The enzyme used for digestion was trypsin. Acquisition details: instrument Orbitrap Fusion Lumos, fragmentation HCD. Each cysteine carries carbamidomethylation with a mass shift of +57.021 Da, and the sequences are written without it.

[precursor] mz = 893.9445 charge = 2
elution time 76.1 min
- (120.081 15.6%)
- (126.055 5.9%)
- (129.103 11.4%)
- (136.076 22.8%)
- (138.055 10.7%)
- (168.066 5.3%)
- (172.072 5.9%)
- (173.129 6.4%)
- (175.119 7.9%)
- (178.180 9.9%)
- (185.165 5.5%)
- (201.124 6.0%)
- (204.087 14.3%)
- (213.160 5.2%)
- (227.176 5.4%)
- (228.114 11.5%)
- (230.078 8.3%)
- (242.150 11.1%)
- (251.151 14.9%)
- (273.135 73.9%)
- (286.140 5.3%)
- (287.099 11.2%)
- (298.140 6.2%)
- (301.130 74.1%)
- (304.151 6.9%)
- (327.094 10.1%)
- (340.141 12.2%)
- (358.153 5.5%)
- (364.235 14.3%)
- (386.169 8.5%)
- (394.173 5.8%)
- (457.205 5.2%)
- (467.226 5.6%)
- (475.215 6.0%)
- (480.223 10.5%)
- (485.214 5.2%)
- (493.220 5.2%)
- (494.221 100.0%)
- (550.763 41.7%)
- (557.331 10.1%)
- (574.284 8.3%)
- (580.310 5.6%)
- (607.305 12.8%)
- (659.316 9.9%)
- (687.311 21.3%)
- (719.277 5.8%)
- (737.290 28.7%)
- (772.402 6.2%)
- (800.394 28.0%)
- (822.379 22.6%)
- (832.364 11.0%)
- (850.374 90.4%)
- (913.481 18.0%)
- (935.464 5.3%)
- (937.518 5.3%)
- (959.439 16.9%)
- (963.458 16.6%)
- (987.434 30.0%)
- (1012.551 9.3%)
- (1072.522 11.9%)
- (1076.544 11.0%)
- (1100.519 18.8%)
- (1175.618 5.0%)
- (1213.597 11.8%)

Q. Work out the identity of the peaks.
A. {"304.15": "y3+", "475.22": "y5+", "574.28": "y6+", "937.52": "y9+", "301.13": "b2+", "358.15": "b3+", "737.29": "b6+", "850.37": "b7+", "987.43": "b8+", "494.22": "b8++", "1100.52": "b9+", "550.76": "b9++", "1213.60": "b10+", "607.31": "b10++", "286.14": "y3-H2O+", "457.21": "y5-H2O+", "340.14": "b3-H2O+", "719.28": "b6-H2O+", "832.36": "b7-H2O+", "485.21": "b8-H2O++", "273.14": "a2+", "822.38": "a7+", "959.44": "a8+", "1072.52": "a9+", "172.07": "int. GN", "185.17": "int. LV-CO", "213.16": "int. LV", "227.18": "int. LL", "230.08": "int. ND", "251.15": "int. LH", "287.10": "int. GND", "364.24": "int. LHL", "386.17": "int. VGND", "467.23": "int. TDLH", "136.08": "Y immonium"}

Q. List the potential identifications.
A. {"HYGYTDLHLLVGNDGL": "99%"}

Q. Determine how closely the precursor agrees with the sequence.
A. The theoretical m/z is 893.9416, which gives an error of +3.3 ppm.